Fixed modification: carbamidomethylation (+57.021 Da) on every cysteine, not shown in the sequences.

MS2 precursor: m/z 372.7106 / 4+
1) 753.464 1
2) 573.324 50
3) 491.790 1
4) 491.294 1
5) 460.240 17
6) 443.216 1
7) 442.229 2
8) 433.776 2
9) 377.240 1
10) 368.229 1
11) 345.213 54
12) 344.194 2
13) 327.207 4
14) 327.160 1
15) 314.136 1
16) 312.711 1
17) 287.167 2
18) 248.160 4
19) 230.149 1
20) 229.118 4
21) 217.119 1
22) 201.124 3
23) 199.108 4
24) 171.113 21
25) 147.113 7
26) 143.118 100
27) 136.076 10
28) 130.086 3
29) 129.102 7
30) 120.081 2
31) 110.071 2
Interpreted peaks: 147.113 = y1 +K; 312.711 = y5^2; 753.464 = y6 +E; 377.240 = y6^2; 433.776 = y7^2 +I; 491.294 = y8^2 +D; 230.149 = b2 +KT; 344.194 = b3 +N; 129.102 = y1-18; 130.086 = y1-17; 368.229 = y6-18^2; 327.160 = b3-17; 110.071 = immonium H; 136.076 = immonium Y
Proposed sequence: KTNYDIEHVIKK
Match probability: 0.90
Modified residues: none
Formula: C67H110N18O20
Calculated mass: 1486.8144 Da
Precursor error: -0.7 ppm
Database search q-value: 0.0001
Protein's organism: Mus musculus

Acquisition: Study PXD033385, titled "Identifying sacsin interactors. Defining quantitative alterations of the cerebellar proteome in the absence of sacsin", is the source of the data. Species listed for the study: Homo sapiens and Mus musculus. The sample: strain: C57BL/6; material: cerebellum; genotype: Sacs knockout; extract: whole tissue lysate (8 M urea); method: Orbitrap Exploris 480. Digestion was done with trypsin. Fragment ions were generated by HCD.